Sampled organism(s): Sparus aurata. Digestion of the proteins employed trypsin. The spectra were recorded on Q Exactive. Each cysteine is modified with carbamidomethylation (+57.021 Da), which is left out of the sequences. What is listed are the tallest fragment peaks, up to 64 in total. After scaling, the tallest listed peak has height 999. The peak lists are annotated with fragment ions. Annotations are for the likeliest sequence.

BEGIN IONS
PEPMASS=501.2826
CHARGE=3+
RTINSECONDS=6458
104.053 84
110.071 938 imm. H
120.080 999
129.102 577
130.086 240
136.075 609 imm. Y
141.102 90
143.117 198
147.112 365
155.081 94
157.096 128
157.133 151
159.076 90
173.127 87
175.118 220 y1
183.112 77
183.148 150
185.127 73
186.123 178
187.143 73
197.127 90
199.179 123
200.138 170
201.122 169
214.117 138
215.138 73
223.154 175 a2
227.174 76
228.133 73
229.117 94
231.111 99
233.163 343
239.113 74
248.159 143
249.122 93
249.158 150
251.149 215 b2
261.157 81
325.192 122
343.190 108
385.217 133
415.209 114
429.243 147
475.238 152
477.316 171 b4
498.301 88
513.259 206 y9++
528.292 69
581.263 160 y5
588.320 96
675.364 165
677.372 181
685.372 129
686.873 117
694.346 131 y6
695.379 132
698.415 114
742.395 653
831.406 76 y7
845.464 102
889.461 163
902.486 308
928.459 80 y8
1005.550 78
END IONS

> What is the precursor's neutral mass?
Computed: 1500.826 Da. Method: (m/z − 1.00728) × 3.

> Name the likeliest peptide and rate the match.
1. HLIIPPHLGYGER - confident, 99%

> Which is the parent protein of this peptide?
peptidylprolyl isomerase (FKBP9, A0A671TH76), residues 490 to 502.